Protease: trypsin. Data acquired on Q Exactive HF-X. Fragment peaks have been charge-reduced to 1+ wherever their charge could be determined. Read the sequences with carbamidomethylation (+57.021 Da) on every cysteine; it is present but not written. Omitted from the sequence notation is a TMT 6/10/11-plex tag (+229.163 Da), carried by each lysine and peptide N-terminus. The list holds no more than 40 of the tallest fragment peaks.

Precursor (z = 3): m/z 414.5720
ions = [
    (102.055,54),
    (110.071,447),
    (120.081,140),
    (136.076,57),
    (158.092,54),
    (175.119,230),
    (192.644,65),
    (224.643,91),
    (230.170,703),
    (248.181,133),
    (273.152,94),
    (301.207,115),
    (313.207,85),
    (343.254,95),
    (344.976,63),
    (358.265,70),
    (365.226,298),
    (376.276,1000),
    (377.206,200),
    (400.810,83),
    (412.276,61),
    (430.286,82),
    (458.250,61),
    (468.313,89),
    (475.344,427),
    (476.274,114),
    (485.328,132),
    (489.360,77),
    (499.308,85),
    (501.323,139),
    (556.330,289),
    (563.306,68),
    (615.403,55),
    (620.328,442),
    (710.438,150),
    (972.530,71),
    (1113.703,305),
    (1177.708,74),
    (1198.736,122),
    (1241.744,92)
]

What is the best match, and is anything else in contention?
M(+15.99)VSGM(+15.99)VK
P(correct): 99%

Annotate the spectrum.
230.17: tag ion; 358.27: y1-H2O; 376.28: y1; 377.21: b1; 412.28: b2-CH4SO; 475.34: y2; 476.27: b2; 499.31: b3-CH4SO; 556.33: b4-CH4SO; 563.31: b3; 615.40: y4-CH4SO; 620.33: b4

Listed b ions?
b1, b2, b3 and b4.